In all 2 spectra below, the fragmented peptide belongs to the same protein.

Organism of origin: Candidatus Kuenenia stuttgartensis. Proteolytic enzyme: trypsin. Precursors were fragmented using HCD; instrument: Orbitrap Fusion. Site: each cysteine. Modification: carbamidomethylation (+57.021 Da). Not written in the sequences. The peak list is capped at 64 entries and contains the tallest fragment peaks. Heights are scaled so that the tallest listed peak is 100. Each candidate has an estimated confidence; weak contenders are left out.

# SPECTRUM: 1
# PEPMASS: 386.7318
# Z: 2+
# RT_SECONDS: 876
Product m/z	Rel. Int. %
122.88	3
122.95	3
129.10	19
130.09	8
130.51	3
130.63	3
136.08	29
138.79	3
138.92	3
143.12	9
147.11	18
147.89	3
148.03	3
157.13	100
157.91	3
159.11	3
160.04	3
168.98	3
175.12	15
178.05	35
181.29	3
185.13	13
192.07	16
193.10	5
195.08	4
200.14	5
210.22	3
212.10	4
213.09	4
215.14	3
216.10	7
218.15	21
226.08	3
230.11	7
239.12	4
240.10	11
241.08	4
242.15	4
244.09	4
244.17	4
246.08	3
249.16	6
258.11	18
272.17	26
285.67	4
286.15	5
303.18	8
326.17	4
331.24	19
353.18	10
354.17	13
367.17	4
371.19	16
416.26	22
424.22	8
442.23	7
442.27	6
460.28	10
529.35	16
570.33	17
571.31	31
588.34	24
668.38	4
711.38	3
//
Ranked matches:
1. AIQELAK | 0.99
Fragment assignments:
| m/z | ion |
|---|---|
| 147.11 | y(1) |
| 218.15 | y(2) |
| 331.24 | y(3) |
| 460.28 | y(4) |
| 588.34 | y(5) |
| 185.13 | b(2) |
| 442.23 | b(4) |
| 129.10 | y(1)-H2O |
| 130.09 | y(1)-NH3 |
| 200.14 | y(2)-H2O |
| 442.27 | y(4)-H2O |
| 570.33 | y(5)-H2O |
| 571.31 | y(5)-NH3 |
| 285.67 | y(5)-H2O 2+ |
| 424.22 | b(4)-H2O |
| 157.13 | a(2) |
| 230.11 | int QE-CO |
| 240.10 | int QE-H2O |
| 242.15 | int IQ |
| 258.11 | int QE |
| 353.18 | int IQE-H2O |
| 371.19 | int IQE |

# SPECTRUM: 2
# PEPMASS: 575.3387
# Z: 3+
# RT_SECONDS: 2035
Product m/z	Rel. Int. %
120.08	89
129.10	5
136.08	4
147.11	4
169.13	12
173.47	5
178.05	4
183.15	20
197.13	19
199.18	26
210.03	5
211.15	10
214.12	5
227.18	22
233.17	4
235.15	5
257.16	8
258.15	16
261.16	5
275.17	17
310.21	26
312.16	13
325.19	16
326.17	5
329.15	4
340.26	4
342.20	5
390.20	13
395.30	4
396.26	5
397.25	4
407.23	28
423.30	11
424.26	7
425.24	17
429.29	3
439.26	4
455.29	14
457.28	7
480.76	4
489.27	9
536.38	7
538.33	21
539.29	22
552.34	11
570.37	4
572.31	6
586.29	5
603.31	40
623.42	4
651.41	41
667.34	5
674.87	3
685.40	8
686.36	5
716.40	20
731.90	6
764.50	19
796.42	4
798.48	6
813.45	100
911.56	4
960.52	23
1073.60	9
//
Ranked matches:
1. ILIDPVLFPINVDQK | 0.99
Fragment assignments:
| m/z | ion |
|---|---|
| 147.11 | y(1) |
| 275.17 | y(2) |
| 390.20 | y(3) |
| 489.27 | y(4) |
| 603.31 | y(5) |
| 716.40 | y(6) |
| 813.45 | y(7) |
| 407.23 | y(7) 2+ |
| 960.52 | y(8) |
| 480.76 | y(8) 2+ |
| 1073.60 | y(9) |
| 227.18 | b(2) |
| 340.26 | b(3) |
| 455.29 | b(4) |
| 552.34 | b(5) |
| 651.41 | b(6) |
| 764.50 | b(7) |
| 911.56 | b(8) |
| 129.10 | y(1)-H2O |
| 257.16 | y(2)-H2O |
| 258.15 | y(2)-NH3 |
| 586.29 | y(5)-NH3 |
| 796.42 | y(7)-NH3 |
| 199.18 | a(2) |
| 623.42 | a(6) |
| 169.13 | int PV-CO |
| 183.15 | int PI-CO |
| 197.13 | int PV |
| 211.15 | int PI |
| 214.12 | int NV |
| 233.17 | int LF-CO |
| 261.16 | int LF |
| 310.21 | int PVL |
| 312.16 | int DPV |
| 325.19 | int PIN |
| 326.17 | int IDP |
| 329.15 | int NVD |
| 342.20 | int LID |
| 424.26 | int PINV |
| 425.24 | int IDPV |
| 439.26 | int LIDP |
| 457.28 | int PVLF |
| 539.29 | int PINVD |
| 667.34 | int PINVDQ |
| 120.08 | imm(F) |

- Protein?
  5-methyltetrahydrofolate:corrinoid/iron-sulfur protein co-methyltransferase (acsE, Q1PYX7, Kuenenia stuttgartiensis).

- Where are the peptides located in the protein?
  AIQELAK (26-32), ILIDPVLFPINVDQK (157-171).

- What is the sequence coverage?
  8% coverage, from 22 of 261 residues.